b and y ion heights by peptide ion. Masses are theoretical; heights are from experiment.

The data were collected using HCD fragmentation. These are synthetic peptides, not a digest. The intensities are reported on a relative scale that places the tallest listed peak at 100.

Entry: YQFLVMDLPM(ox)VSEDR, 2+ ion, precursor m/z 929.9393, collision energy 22
	175.119 ; intensité 3.2 (y1)
	290.146 ; intensité 2.6 (y2)
	292.129 ; intensité 38.9 (b2)
	419.188 ; intensité 3.6 (y3)
	439.198 ; intensité 36.8 (b3)
	506.221 ; intensité 15.7 (y4)
	552.282 ; intensité 27.6 (b4)
	605.289 ; intensité 3.4 (y5)
	651.350 ; intensité 36.6 (b5)
	654.302 ; intensité 1.0 (y11^2+)
	752.324 ; intensité 0.9 (y6)
	782.391 ; intensité 15.8 (b6)
	784.378 ; intensité 15.9 (y13^2+)
	848.408 ; intensité 3.3 (y14^2+)
	849.377 ; intensité 92.0 (y7)
	897.417 ; intensité 13.5 (b7)
	962.461 ; intensité 21.9 (y8)
	1010.502 ; intensité 27.3 (b8)
	1077.488 ; intensité 44.0 (y9)
	1208.529 ; intensité 100.0 (y10)
	1254.590 ; intensité 1.1 (b10)
	1307.597 ; intensité 49.6 (y11)
	1353.658 ; intensité 6.3 (b11)
	1420.681 ; intensité 20.3 (y12)
	1567.750 ; intensité 26.2 (y13)

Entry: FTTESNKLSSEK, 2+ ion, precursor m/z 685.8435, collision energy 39
	147.113 ; intensité 100.0 (y1)
	249.123 ; intensité 42.8 (b2)
	363.187 ; intensité 48.8 (y3)
	450.219 ; intensité 71.9 (y4)
	561.786 ; intensité 35.2 (y10^2+)
	563.304 ; intensité 68.4 (y5)
	612.309 ; intensité 27.9 (y11^2+)
	892.473 ; intensité 84.3 (y8)
	1021.516 ; intensité 45.6 (y9)
	1122.564 ; intensité 66.2 (y10)

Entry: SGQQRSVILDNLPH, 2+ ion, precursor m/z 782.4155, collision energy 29
	145.061 ; intensité 0.2 (b2)
	156.077 ; intensité 17.8 (y1)
	253.130 ; intensité 100.0 (y2)
	273.119 ; intensité 0.7 (b3)
	366.214 ; intensité 3.1 (y3)
	372.193 ; intensité 0.6 (b7^2+)
	401.178 ; intensité 0.4 (b4)
	428.735 ; intensité 2.2 (b8^2+)
	480.257 ; intensité 6.3 (y4)
	485.277 ; intensité 1.7 (b9^2+)
	542.791 ; intensité 5.8 (b10^2+)
	557.279 ; intensité 1.5 (b5)
	595.283 ; intensité 2.6 (y5)
	599.812 ; intensité 6.5 (b11^2+)
	644.311 ; intensité 0.8 (b6)
	646.359 ; intensité 0.7 (y11^2+)
	656.354 ; intensité 6.1 (b12^2+)
	704.881 ; intensité 1.0 (b13^2+)
	708.367 ; intensité 2.5 (y6)
	710.389 ; intensité 0.3 (y12^2+)
	743.379 ; intensité 4.9 (b7)
	821.452 ; intensité 1.3 (y7)
	856.464 ; intensité 8.4 (b8)
	920.520 ; intensité 0.4 (y8)
	969.548 ; intensité 4.6 (b9)
	1007.552 ; intensité 0.5 (y9)
	1084.575 ; intensité 18.8 (b10)
	1198.617 ; intensité 16.5 (b11)
	1311.702 ; intensité 47.1 (b12)

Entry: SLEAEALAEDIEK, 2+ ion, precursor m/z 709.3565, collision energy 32
	147.113 ; intensité 9.9 (y1)
	201.123 ; intensité 100.0 (b2)
	276.155 ; intensité 17.5 (y2)
	330.166 ; intensité 44.3 (b3)
	389.239 ; intensité 19.1 (y3)
	401.203 ; intensité 21.8 (b4)
	409.219 ; intensité 1.4 (y7^2+)
	504.266 ; intensité 29.7 (y4)
	530.246 ; intensité 7.3 (b5)
	601.283 ; intensité 7.9 (b6)
	633.309 ; intensité 32.1 (y5)
	704.346 ; intensité 86.9 (y6)
	714.367 ; intensité 4.9 (b7)
	785.404 ; intensité 1.7 (b8)
	817.430 ; intensité 56.0 (y7)
	888.467 ; intensité 66.9 (y8)
	1017.510 ; intensité 42.7 (y9)
	1029.474 ; intensité 1.3 (b10)
	1088.547 ; intensité 51.7 (y10)
	1217.590 ; intensité 35.5 (y11)

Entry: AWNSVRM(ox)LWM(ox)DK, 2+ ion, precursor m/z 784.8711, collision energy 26
	147.113 ; intensité 76.2 (y1)
	258.124 ; intensité 53.8 (b2)
	262.140 ; intensité 100.0 (y2)
	409.175 ; intensité 74.2 (y3)
	595.254 ; intensité 31.7 (y4)
	654.305 ; intensité 25.5 (b10^2+)
	656.313 ; intensité 52.1 (y10^2+)
	711.818 ; intensité 23.0 (b11^2+)
	714.368 ; intensité 18.6 (b6)
	974.488 ; intensité 69.4 (b8)
	1011.475 ; intensité 19.6 (y7)
	1160.567 ; intensité 73.6 (b9)
	1307.602 ; intensité 28.3 (b10)
	1422.629 ; intensité 23.4 (b11)

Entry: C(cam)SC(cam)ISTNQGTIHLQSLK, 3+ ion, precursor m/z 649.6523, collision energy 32
	147.113 ; intensité 80.5 (y1)
	248.070 ; intensité 70.8 (b2)
	347.229 ; intensité 18.2 (y3)
	408.101 ; intensité 89.7 (b3)
	475.287 ; intensité 16.9 (y4)
	588.372 ; intensité 20.8 (y5)
	619.846 ; intensité 15.8 (y11^2+)
	670.370 ; intensité 49.1 (y12^2+)
	713.886 ; intensité 46.0 (y13^2+)
	725.430 ; intensité 45.4 (y6)
	770.428 ; intensité 17.6 (y14^2+)
	838.515 ; intensité 19.0 (y7)
	939.562 ; intensité 17.2 (y8)
	996.584 ; intensité 100.0 (y9)

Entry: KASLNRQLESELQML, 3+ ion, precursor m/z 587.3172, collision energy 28
	132.102 ; intensité 24.7 (y1)
	200.139 ; intensité 1.1 (b2)
	263.142 ; intensité 30.2 (y2)
	520.796 ; intensité 5.7 (b9^2+)
	564.312 ; intensité 3.9 (b10^2+)
	628.833 ; intensité 47.1 (b11^2+)
	685.375 ; intensité 47.4 (b12^2+)
	749.405 ; intensité 100.0 (b13^2+)
	798.458 ; intensité 1.5 (b7)
	814.925 ; intensité 20.2 (b14^2+)
	911.542 ; intensité 1.7 (b8)
	1040.585 ; intensité 1.9 (b9)
	1256.659 ; intensité 0.9 (b11)
	1369.743 ; intensité 1.6 (b12)